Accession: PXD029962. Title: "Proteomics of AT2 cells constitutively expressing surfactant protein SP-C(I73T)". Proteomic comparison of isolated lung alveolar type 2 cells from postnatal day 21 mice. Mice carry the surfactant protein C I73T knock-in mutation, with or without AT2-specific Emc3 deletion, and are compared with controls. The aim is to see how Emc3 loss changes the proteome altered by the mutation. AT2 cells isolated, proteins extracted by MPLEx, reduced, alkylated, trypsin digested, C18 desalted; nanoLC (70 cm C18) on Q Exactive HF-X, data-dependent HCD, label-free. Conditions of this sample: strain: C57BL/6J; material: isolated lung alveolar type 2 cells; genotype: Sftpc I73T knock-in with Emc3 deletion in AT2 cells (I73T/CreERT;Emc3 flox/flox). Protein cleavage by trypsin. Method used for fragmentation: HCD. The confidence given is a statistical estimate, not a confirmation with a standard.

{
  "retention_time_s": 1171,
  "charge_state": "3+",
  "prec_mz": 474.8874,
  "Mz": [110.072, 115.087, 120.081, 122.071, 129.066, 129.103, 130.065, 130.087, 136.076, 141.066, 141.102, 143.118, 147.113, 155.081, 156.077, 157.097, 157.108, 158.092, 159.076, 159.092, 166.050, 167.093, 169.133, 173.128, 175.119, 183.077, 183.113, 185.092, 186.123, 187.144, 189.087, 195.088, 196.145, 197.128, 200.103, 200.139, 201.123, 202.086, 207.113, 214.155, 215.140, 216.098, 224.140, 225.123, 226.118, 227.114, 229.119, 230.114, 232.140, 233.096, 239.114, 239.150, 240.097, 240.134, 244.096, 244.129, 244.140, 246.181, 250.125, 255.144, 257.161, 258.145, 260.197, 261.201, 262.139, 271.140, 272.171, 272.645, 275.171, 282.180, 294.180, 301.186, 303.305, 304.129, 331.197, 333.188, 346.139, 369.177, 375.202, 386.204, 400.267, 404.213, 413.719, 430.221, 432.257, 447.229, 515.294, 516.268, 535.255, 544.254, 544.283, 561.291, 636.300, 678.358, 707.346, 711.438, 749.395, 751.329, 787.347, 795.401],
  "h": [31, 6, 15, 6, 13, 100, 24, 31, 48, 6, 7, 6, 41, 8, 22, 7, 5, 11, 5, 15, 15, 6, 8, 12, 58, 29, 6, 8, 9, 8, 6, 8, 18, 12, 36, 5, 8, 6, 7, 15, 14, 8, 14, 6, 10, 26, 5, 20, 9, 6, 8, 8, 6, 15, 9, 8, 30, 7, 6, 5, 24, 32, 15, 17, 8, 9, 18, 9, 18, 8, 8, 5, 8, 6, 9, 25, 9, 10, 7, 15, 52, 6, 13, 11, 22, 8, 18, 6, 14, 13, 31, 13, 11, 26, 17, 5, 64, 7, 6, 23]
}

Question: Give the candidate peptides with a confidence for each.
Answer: SRWNQDTMEQK (prob. 0.99)

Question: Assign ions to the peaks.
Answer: 129.103 y1-H2O | 147.113 y1 | 258.145 y2-NH3 | 130.087 y1-NH3 | 244.140 b2 | 227.114 b2-NH3 | 257.161 y2-H2O | 275.171 y2 | 159.092 imm W | 386.204 y3-H2O | 535.255 y4 | 430.221 b3 | 636.300 y5 | 751.329 y6 | 787.347 b6 | 404.213 y3

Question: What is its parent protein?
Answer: Splicing factor 1 (Sf1, Q64213), residues 20 to 30.

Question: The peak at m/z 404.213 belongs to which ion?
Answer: Identity of m/z 404.213: y3 - the last 3 residues (EQK), charge 1+.

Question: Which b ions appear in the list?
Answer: b2, b3 and b6.

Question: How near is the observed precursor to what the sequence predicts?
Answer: Theoretical m/z = 474.8859, thus error = +3.2 ppm.